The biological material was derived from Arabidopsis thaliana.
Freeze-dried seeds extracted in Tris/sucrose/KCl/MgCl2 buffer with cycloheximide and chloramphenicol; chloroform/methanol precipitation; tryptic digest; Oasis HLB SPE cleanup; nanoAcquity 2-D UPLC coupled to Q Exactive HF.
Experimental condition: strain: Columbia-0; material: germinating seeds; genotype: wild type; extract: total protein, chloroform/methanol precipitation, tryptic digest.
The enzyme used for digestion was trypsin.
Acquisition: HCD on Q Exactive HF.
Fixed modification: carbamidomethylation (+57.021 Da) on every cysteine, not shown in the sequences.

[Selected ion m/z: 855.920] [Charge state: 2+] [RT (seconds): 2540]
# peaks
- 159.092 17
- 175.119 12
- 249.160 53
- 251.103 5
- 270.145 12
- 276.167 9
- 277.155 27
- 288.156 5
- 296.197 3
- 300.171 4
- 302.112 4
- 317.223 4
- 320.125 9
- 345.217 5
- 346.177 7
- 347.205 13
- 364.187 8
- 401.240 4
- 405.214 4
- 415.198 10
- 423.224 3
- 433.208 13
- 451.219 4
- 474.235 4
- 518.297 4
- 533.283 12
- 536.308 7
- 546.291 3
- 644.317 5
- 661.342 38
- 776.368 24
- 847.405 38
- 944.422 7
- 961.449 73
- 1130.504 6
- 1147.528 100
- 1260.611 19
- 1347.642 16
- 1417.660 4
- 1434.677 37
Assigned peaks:
y1: 175.119
y2: 276.167
y3: 347.205
y4: 533.283
y5: 661.342
y6: 776.368
y7: 847.405
y8: 961.449
y9: 1147.528
y10: 1260.611
y11: 1347.642
y12: 1434.677
b2: 277.155
b3: 364.187
b4: 451.219
y5-NH3: 644.317
y7-H2O++: 415.198
y8-NH3: 944.422
y9-NH3: 1130.504
b3-H2O: 346.177
b4-H2O: 433.208
b5-H2O: 546.291
b12-H2O: 1417.660
a2: 249.160
a4: 423.224
internal-YS: 251.103
internal-SSL-H2O: 270.145
internal-SSL: 288.156
internal-LW: 300.171
internal-SSLW: 474.235
Imm-W: 159.092
Peptide call: LYSSLWNADQWATR (99%)
Explained intensity: 93%
Backbone bonds with an ion: 12 of 13
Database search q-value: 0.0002
Organism: Arabidopsis thaliana
Neutral mass: 1709.825 Da
Stretches of unproven order: L1-Y2